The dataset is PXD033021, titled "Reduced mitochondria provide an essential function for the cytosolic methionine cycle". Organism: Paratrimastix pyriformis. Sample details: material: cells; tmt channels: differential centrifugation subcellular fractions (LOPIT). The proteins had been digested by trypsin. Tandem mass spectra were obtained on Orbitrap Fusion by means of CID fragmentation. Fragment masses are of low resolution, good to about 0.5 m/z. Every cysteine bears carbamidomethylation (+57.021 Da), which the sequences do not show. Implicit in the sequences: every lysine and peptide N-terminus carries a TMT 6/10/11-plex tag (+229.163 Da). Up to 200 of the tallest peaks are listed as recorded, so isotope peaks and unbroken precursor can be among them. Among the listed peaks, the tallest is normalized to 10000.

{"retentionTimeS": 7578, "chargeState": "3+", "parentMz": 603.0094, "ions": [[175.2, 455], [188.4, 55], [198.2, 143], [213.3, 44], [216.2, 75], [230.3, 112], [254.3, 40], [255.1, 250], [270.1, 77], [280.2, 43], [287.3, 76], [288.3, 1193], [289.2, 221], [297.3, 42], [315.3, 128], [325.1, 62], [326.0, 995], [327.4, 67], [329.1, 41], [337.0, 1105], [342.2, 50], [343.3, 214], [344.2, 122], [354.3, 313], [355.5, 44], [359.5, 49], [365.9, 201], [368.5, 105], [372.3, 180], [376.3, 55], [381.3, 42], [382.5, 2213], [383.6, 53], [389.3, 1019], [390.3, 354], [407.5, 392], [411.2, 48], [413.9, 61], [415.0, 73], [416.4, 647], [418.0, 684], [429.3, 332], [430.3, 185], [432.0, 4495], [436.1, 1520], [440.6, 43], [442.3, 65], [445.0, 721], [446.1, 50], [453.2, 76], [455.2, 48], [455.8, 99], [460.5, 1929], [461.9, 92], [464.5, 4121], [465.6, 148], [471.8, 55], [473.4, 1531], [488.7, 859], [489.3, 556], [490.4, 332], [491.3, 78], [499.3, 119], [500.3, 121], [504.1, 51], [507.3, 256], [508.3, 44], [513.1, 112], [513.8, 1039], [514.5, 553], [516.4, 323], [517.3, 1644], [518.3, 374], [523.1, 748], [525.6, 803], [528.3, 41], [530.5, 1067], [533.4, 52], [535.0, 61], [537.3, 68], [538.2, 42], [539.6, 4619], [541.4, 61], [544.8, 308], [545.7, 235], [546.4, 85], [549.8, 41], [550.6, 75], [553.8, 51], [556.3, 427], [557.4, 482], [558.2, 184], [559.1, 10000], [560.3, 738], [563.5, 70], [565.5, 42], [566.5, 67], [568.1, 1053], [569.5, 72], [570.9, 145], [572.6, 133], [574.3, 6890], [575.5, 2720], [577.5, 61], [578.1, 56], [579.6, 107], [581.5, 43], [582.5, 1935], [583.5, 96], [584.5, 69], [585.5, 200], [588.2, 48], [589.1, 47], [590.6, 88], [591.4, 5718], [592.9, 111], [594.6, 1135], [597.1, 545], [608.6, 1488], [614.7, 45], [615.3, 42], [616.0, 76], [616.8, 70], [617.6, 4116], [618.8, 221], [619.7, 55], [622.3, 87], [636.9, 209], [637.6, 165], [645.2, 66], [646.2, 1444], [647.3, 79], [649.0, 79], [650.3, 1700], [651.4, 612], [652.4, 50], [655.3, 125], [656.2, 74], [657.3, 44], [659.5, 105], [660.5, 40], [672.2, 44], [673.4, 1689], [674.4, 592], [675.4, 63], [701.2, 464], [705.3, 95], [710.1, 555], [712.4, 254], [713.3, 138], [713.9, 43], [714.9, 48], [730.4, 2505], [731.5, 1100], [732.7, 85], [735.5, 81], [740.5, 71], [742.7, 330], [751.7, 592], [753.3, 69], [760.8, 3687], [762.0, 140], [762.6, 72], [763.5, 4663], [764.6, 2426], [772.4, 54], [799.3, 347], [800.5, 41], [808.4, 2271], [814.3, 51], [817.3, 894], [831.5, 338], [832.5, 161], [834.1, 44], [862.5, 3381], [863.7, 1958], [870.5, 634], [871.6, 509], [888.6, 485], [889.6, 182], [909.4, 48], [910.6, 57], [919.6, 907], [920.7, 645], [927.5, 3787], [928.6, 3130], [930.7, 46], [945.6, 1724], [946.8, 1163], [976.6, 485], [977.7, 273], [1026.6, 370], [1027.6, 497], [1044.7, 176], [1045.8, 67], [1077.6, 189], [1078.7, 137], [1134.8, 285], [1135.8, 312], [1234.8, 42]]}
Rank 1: IFCLVGGTGVGQTIR
Match confidence: 0.99
Monoisotopic mass: 1806.0025 Da
Precursor error: +2.2 ppm
Backbone bonds with an ion: 13 of 14
Protein match: RNA helicase (PAPYR_2619, A0ABQ8UPS0)
Order not fixed by the main ion series: F2-C3
Marked peaks: b9-H2O 2+ = 559.1; y5 = 574.3; b4 = 763.5; b8 2+ = 539.6; b5 2+ = 432.0; y10-H2O 2+ = 464.5; b10 2+ = 617.6; b13 2+ = 760.8; b5 = 862.5; y5 M+1 = 575.5; y7 = 730.4; b4 M+1 = 764.6; b4 2+ = 382.5; b5 M+1 = 863.7; b6 2+ = 460.5; y10 = 945.6; b3 = 650.3; y6 = 673.4; y4 = 517.3; y10 2+ = 473.4; b10-H2O 2+ = 608.6; b11 2+ = 646.2; y2 = 288.3; y10 M+1 = 946.8; y7 M+1 = 731.5; b8-H2O 2+ = 530.5; b9 2+ = 568.1; y11-H2O 2+ = 513.8; y3 = 389.3; b6 = 919.6; b14 2+ = 817.3; b7 2+ = 488.7; y9 2+ = 445.0; y8 2+ = 416.4; b6 M+1 = 920.7; y9-H2O = 870.5; b3 M+1 = 651.4; y6 M+1 = 674.4; b12 2+ = 710.1; y11-NH3 = 1027.6; b7 = 976.6; y9 = 888.6; y5-NH3 = 557.4; y1 = 175.2; y5-H2O = 556.3; y4 M+1 = 518.3; y11-H2O = 1026.6; y3 M+1 = 390.3; y8 = 831.5; b7 M+1 = 977.7; b1 = 343.3; b11-H2O 2+ = 636.9; y7 2+ = 365.9; y5-NH3 M+1 = 558.2; y9 M+1 = 889.6; y8 M+1 = 832.5